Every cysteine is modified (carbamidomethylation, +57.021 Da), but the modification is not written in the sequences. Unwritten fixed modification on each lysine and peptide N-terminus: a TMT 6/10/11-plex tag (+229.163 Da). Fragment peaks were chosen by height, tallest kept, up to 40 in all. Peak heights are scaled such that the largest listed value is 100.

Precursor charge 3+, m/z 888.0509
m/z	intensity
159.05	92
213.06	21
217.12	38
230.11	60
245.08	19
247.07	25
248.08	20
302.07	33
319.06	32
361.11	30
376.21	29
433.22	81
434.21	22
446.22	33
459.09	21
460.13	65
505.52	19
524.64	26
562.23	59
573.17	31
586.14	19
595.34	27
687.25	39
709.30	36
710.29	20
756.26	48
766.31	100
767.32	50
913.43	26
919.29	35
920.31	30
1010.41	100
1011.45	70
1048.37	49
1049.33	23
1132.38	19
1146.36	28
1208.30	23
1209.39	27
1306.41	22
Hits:
1. DDINS(+79.97)YECWCPFGFEGK [0.99]
Mods: phosphorylation on S5
Chemical formula: C110[13C]8H167N24[15N]2O38PS2
Bond coverage: 13 of 16
Protein match: Coagulation factor IX (F9, P00740)
Position in protein: 110-126
Species: Homo sapiens
Explained peaks: y1 +K at 376.21; y2 +G at 433.22; y2++ at 217.12; y3 +E at 562.23; y4 +F at 709.30; y5 +G at 766.31; y6 +F at 913.43; y7 +P at 1010.41; y8++ +C at 586.14; b2 +DD at 460.13; b3 +I at 573.17; b4 +N at 687.25; b7 +S(+79.97)YE at 1146.36; b8 +C at 1306.41; b5-H3PO4 at 756.26; b6-H3PO4 at 919.29; b7-H3PO4 at 1048.37; b7-H3PO4++ at 524.64; imm(W) at 159.05; y2 iso1 at 434.21; y4 iso1 at 710.29; y5 iso1 at 767.32; y7 iso1 at 1011.45; b7-H3PO4 iso1 at 1049.33

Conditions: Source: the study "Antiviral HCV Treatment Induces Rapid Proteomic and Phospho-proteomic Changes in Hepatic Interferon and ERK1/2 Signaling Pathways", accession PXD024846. Sample organism: Homo sapiens. For these measurements the instrument was Orbitrap Fusion. Expect fragment mass errors of up to 0.5 m/z.